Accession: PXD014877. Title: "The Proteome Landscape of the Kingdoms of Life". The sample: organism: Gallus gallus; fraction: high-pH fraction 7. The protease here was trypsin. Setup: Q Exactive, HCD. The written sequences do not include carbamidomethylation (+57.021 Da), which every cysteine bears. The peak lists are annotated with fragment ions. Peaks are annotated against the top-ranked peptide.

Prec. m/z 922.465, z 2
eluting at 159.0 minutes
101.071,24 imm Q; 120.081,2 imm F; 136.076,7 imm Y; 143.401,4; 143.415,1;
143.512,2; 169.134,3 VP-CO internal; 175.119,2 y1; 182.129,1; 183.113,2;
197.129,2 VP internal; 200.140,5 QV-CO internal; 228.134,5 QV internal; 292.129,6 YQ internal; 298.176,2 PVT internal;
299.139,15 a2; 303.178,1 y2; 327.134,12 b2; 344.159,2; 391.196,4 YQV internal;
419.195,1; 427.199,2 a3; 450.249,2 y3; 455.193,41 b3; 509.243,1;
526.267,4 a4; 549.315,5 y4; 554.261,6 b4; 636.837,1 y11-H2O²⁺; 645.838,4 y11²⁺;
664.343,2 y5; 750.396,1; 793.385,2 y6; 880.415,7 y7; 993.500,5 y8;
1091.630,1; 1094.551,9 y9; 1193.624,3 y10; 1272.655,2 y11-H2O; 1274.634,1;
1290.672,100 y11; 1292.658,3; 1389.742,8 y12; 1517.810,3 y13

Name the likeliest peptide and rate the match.
YYQVPVTLSEDVFQR (almost certain)

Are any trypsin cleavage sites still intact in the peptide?
Count: 0.

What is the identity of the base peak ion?
The signal at m/z 1290.672 corresponds to y11, namely the last 11 residues (PVTLSEDVFQR), charge 1+.